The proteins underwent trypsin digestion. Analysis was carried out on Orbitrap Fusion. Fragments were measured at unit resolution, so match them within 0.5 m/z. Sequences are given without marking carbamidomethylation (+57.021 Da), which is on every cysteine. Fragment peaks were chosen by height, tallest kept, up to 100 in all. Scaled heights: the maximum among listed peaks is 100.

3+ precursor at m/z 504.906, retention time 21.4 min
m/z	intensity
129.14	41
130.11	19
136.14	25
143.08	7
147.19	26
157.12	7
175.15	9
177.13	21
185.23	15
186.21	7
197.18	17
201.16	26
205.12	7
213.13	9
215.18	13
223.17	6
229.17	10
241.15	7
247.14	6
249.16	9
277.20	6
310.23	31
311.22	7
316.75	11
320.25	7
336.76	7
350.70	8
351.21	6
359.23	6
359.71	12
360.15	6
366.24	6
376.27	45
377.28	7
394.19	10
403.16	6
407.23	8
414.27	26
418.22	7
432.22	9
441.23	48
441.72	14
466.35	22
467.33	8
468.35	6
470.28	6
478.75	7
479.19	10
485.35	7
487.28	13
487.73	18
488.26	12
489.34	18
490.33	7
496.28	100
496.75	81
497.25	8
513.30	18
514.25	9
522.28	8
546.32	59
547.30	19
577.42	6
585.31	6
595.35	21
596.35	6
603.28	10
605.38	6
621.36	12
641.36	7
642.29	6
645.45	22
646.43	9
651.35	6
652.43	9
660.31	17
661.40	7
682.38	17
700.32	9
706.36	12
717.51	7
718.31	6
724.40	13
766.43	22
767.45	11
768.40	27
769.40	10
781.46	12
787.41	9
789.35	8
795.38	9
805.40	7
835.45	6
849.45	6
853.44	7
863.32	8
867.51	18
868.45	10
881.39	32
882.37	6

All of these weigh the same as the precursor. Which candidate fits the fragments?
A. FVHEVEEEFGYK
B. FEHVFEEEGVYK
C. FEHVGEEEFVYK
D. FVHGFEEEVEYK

B (FEHVFEEEGVYK). b and y ions matched: 5 for A, 12 for B, 8 for C and 7 for D.

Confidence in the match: 0.99
Ion assignments: {"129.14": "y1-H2O", "310.23": "y2", "414.27": "b3", "147.19": "y1", "136.14": "Imm-Y", "466.35": "y4", "595.35": "y5", "513.30": "b4", "660.31": "b5", "724.40": "y6", "249.16": "a2", "789.35": "b6", "467.33": "y4 isotope", "661.40": "b5 isotope", "853.44": "y7", "577.42": "y5-H2O", "835.45": "y7-H2O", "596.35": "y5 isotope", "277.20": "b2"}